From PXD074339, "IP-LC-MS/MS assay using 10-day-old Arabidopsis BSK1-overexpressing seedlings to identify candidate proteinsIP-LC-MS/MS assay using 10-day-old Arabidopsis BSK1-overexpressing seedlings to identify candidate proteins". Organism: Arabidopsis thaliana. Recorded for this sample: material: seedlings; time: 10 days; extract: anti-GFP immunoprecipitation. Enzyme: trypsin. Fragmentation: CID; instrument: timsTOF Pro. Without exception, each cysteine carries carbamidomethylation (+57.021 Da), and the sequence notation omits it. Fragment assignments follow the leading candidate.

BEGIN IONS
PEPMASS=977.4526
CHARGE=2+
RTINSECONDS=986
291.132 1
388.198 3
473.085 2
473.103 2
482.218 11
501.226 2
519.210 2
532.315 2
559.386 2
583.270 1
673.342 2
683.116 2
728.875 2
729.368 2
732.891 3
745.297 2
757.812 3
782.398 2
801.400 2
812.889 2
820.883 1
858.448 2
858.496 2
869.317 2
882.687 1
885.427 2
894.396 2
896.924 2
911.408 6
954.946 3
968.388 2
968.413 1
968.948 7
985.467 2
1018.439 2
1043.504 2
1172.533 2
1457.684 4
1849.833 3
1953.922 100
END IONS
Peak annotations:
y6: 673.342
y7: 801.400
y15 2+: 820.883
b8: 911.408
prec-NH3 2+: 968.948
y10: 1043.504
Top candidate: GQQGQPWEGQGQQGQQGR
Estimated confidence: probable
Monoisotopic mass: 1952.8837 Da
Matched intensity: 11%
Residues the ladder does not order: G1-Q3, G4-E8, G9-G11, Q13-R18